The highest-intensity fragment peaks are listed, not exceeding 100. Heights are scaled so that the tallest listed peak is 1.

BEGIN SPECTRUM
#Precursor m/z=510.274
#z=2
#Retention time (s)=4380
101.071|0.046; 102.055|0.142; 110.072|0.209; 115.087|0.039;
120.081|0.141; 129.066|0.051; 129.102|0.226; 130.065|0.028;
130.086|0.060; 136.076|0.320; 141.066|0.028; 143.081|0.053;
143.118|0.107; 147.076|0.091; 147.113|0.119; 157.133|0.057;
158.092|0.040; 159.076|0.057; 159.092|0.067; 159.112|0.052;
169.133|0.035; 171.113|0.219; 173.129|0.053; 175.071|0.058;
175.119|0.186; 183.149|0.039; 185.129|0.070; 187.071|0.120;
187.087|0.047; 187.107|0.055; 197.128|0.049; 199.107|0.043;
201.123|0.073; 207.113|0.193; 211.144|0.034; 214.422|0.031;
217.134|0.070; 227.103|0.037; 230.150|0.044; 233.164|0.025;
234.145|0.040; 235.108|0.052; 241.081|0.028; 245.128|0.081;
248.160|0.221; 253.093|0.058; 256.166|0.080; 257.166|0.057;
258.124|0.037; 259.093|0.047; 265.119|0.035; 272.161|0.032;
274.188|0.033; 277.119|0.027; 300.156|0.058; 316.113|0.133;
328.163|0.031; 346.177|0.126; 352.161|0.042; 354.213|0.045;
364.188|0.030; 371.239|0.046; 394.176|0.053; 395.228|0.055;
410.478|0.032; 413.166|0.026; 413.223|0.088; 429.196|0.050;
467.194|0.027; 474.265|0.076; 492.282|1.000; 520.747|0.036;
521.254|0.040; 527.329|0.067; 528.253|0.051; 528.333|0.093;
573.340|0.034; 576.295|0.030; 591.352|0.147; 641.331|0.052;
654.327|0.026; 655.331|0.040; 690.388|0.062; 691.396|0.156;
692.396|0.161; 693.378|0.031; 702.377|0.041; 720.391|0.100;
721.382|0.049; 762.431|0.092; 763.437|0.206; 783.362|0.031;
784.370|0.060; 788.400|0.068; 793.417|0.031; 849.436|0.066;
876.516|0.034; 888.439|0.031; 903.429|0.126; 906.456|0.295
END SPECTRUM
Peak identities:
mz,ion
492.282,y4
906.456,y8
129.102,y1-H2O
248.160,y2
171.113,b2
591.352,y5
102.055,immonium E
120.081,immonium F
316.113,int. GEE
346.177,int. PFT
147.113,y1
143.118,a2
720.391,y6
849.436,y7
130.086,y1-NH3
300.156,b3
395.228,y3
429.196,b4
230.150,y2-H2O
702.377,y6-H2O
573.340,y5-H2O
272.161,a3
888.439,y8-H2O
328.163,int. PFT-H2O
Interpretation: LGEEVPFTK (prob. 99%)
Bond coverage: 8 of 8
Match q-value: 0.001
Cleavage: one end was not made by the enzyme
Order not shown by the fragments: none

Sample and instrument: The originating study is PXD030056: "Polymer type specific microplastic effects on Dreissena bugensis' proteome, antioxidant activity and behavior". Sampled organism(s): Dreissena rostriformis bugensis. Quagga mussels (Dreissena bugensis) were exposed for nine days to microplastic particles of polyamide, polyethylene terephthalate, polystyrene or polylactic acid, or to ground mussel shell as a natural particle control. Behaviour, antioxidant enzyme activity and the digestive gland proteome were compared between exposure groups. Proteolysis: trypsin. Recorded on Q Exactive HF-X.